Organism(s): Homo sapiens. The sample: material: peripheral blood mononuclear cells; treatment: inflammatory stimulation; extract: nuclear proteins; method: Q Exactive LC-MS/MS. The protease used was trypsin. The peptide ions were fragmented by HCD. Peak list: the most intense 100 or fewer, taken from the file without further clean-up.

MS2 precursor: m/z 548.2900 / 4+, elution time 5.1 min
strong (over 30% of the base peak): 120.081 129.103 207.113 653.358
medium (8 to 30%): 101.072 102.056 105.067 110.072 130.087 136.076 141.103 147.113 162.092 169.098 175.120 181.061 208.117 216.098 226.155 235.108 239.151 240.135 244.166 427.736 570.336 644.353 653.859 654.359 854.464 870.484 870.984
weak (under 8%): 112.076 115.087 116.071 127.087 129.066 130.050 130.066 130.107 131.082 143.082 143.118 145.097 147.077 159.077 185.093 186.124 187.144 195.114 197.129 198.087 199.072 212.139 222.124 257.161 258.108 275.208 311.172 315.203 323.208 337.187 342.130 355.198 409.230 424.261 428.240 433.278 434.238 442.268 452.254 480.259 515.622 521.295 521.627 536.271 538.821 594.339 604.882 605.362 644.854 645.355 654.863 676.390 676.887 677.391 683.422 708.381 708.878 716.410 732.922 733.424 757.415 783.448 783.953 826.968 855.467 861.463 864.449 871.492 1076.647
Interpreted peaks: y1 +K 147.113, y2 +K 275.208, y4 +TG 433.278, y4^3+ 145.097, y5 +H 570.336, y6 +I 683.422, y9 +HQK 1076.647, y9^2+ 538.821, y11^2+ +FQ 676.390, y12^2+ +L 732.922, y13^2+ +T 783.448, y14^2+ +S 826.968, y15^2+ +S 870.484, b2 +SF 235.108, y1-H2O 129.103, y1-NH3 130.087, y3-NH3 315.203, y10-NH3^2+ 594.339, a2 207.113, Q immonium 101.072, H immonium 110.072, F immonium 120.081, a2 isotope 208.117, y11^2+ isotope 676.887, y11^2+ 2nd isotope 677.391, y12^2+ isotope 733.424, y13^2+ isotope 783.953, y15^2+ isotope 870.984, y15^2+ 2nd isotope 871.492
Likeliest peptide: SFSQ(deam)SSTLFQHQKIHTGKK
Est. probability: 50%
Competing matches: SFSQSSTLFQHQKIHTGKK as its M+1 isotope (confidence 50%)
Deamidation and a 13C precursor both add about 1 Da.
From protein: Zinc finger protein 22 (ZNF22, P17026)
Residues: 63-81
Protein's organism: Homo sapiens
Measured neutral mass: 2189.131 Da